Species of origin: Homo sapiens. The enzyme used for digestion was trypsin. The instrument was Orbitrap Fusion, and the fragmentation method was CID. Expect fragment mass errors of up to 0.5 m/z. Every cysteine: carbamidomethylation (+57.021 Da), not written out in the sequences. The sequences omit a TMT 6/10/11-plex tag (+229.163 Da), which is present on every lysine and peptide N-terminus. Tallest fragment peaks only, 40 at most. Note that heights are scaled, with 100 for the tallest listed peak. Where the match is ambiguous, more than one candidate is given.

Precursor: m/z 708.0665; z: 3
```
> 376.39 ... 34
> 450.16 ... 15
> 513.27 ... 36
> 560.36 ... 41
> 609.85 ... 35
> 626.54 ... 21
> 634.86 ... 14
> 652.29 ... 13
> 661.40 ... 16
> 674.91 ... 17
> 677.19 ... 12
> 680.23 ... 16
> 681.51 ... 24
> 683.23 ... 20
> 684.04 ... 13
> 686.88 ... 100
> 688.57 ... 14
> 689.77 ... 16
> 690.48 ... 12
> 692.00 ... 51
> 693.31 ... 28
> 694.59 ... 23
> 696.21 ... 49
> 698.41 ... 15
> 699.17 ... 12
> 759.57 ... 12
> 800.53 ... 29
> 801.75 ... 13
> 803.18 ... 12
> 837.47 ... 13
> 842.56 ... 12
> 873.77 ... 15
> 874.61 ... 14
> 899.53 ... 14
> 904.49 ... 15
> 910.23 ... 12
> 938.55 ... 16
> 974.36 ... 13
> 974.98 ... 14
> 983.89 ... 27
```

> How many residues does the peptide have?
Length: 15 residues.

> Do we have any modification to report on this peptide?
Nope.

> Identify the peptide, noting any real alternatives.
  QASGNIVYGVFMLHK 0.99

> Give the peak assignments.
y1 at 376.39, y2 at 513.27, b9^2+ at 560.36, b10^2+ at 609.85, y3 at 626.54, b6 at 800.53, b7 at 899.53, y5 at 904.49

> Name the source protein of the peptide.
Gamma-interferon-inducible protein 16 (IFI16, Q16666), residues 310 to 324.